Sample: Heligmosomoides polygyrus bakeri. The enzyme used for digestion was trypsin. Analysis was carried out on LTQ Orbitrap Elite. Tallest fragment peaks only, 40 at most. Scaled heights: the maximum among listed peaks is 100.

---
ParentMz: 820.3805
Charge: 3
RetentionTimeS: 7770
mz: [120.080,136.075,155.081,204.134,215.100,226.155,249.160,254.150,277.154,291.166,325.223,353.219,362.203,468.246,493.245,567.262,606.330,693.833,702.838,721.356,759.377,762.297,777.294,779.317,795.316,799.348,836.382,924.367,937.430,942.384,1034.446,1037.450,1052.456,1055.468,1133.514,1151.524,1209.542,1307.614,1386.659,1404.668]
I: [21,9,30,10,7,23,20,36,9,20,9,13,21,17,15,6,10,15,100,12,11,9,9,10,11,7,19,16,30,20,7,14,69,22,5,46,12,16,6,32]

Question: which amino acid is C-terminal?
It is lysine (K).

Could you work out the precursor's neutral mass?
2458.120 Da, i.e. (m/z − 1.00728) × 3.

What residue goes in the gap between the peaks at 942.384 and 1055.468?
Subtraction gives 113.084, which matches the residue mass of leucine or isoleucine (L/I) (113.084).

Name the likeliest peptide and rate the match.
LYDSDNSFLPGVVDTDDLMASGK 0.99

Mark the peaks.
702.838 is y14^2+ | 1052.456 is y10 | 1151.524 is y11 | 254.150 is PGV internal | 1404.668 is y14 | 937.430 is y9 | 155.081 is PG internal | 1055.468 is b9 | 120.080 is imm F | 362.203 is y4 | 291.166 is y3 | 942.384 is b8 | 249.160 is a2 | 836.382 is y8 | 468.246 is PGVVD internal | 1307.614 is y13 | 924.367 is b8-H2O | 693.833 is y14-H2O^2+ | 493.245 is y5 | 1037.450 is b9-H2O | 353.219 is PGVV internal | 721.356 is y7 | 1209.542 is b11 | 795.316 is b7 | 759.377 is y15^2+ | 204.134 is y2 | 606.330 is y6 | 136.075 is imm Y | 277.154 is b2 | 1034.446 is y10-H2O | 567.262 is y11-H2O^2+ | 1386.659 is y14-H2O | 1133.514 is y11-H2O

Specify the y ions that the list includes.
y2, y3, y4, y5, y6, y7, y8, y9, y10, y11, y13, y14 and y15.

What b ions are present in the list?
b2, b7, b8, b9 and b11.